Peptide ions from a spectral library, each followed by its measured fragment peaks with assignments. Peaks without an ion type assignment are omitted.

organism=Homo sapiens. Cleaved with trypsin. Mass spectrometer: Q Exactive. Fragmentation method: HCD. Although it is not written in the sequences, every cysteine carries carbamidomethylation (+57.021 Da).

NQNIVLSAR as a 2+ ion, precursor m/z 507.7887
[
72.081[438] <V immonium>
84.045[214] <Q-NH3 immonium>
86.097[1000] <L/I immonium>
87.056[626] <a1>
101.071[152] <Q immonium>
112.087[106] <R-NH3 immonium>
158.092[131] <y1-NH3>
159.076[62] <int(SA)>
175.119[606] <y1>
185.165[154] <int(IV-CO)>
200.139[77] <int(NI-CO)>
213.159[81] <int(IV)>
225.098[70] <b2-H2O>
226.082[530] <b2-NH3>
228.135[73] <int(NI)>
229.130[63] <y2-NH3>
243.108[499] <b2>
246.155[122] <y2>
316.162[123] <y3-NH3>
327.203[84] <int(NIV)>
333.188[323] <y3>
340.125[129] <b3-NH3>
357.149[254] <b3>
446.271[696] <y4>
545.339[873] <y5>
658.424[365] <y6>
755.443[60] <y7-NH3>
772.469[653] <y7>
]
Probability correct: 99%

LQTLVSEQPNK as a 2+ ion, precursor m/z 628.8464
[
101.071[269] <Q immonium>
102.055[191] <E immonium>
129.102[524] <y1-H2O>
130.086[137] <y1-NH3>
147.113[226] <y1>
185.164[73] <int(LV-CO)>
187.108[59] <int(VS)>
187.144[151] <int(TL-CO)>
197.128[128] <int(TL-H2O)>
212.103[310] <int(PN)>
213.158[54] <int(LV)>
214.154[63] <a2>
215.139[250] <int(TL)>
217.081[88] <int(SE)>
225.123[321] <b2-NH3>
226.120[95] <int(QP)>
230.113[122] <int(QT)>
240.098[56] <int(EQ-H2O)>
242.150[734] <b2>
244.129[59] <y2-NH3>
258.109[61] <int(EQ)>
261.155[140] <y2>
308.159[88] <y5²⁺>
314.208[88] <int(TLV)>
325.187[275] <b3-H2O>
340.197[90] <y3-H2O>
341.180[146] <y3-NH3>
343.197[266] <b3>
345.140[111] <int(SEQ)>
358.208[1000] <y3>
438.270[51] <b4-H2O>
468.257[131] <y4-H2O>
469.241[222] <y4-NH3>
486.268[89] <y4>
615.311[81] <y5>
702.341[416] <y6>
801.409[345] <y7>
914.496[149] <y8>
1015.542[366] <y9>
]
Probability correct: 99%